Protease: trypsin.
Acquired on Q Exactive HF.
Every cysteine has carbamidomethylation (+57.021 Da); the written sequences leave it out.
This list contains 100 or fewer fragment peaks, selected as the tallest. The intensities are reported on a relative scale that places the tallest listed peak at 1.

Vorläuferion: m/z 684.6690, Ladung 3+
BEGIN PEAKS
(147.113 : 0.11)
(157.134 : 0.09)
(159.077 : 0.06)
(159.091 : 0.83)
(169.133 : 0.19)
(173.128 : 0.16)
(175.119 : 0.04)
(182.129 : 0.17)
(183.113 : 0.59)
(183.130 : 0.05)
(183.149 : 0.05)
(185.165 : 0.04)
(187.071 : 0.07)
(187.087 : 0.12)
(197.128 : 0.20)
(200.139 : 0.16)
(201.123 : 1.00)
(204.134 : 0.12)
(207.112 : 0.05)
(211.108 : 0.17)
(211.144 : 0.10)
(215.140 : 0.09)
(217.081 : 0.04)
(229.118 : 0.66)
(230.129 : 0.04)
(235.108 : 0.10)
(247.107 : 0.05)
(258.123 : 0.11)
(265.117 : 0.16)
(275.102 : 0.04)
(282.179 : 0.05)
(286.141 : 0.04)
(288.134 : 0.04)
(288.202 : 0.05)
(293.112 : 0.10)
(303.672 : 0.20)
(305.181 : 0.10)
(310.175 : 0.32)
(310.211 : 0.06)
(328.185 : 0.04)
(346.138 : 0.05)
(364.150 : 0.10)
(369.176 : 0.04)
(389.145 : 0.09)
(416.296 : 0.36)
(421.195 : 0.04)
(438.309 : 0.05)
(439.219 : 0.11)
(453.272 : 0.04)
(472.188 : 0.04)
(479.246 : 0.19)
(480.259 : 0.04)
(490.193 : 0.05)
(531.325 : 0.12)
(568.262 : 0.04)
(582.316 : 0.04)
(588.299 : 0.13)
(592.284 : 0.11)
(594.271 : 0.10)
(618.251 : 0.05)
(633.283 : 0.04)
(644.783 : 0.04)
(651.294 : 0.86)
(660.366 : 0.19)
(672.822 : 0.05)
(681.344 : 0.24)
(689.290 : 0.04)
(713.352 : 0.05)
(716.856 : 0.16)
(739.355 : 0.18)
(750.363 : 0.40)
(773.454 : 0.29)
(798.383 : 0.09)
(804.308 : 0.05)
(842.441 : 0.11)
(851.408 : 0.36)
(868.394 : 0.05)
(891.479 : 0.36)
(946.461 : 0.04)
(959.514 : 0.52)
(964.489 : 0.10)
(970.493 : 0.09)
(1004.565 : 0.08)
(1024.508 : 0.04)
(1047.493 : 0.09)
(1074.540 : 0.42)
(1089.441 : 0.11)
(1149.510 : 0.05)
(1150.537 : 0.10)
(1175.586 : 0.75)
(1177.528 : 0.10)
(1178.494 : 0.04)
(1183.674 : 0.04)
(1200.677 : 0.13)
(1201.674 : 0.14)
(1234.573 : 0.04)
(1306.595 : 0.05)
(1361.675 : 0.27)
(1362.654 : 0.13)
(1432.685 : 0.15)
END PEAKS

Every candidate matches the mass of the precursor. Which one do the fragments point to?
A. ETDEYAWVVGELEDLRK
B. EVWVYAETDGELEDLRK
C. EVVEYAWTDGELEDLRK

Answer: C (EVVEYAWTDGELEDLRK). b and y ions that find a matching peak: 7 for A, 11 for B and 17 for C.

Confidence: 99%
Peak assignments:
- 147.113: y1
- 159.077: internal GE-CO
- 159.091: imm W
- 187.071: internal GE
- 200.139: y3-NH3++
- 201.123: a2
- 207.112: internal YA-CO
- 211.108: b2-H2O
- 217.081: internal TD
- 229.118: b2
- 230.129: internal AW-CO
- 235.108: internal YA
- 258.123: internal AW
- 265.117: internal EY-CO
- 275.102: internal EY-H2O
- 288.134: internal WT
- 293.112: internal EY
- 310.175: b3-H2O
- 328.185: b3
- 346.138: internal EYA-H2O
- 364.150: internal EYA
- 416.296: y3
- 439.219: b4-H2O
- 480.259: y8++
- 531.325: y4
- 588.299: y10++
- 660.366: y5
- 672.822: y11-NH3++
- 681.344: y11++
- 716.856: y12++
- 773.454: y6
- 798.383: y13++
- 959.514: y8
- 1074.540: y9
- 1175.586: y10
- 1361.675: y11
- 1432.685: y12
Looks chimeric with: SDWTQADVDALTVGDSSTGK (3+), giving y2 204.134, y3 305.181, b3 389.145, y5 479.246, b4 490.193, y6 594.271, b5 618.251, y7 651.294, b6 689.290, y8 750.363, y9 851.408, y10 964.489, b10 1089.441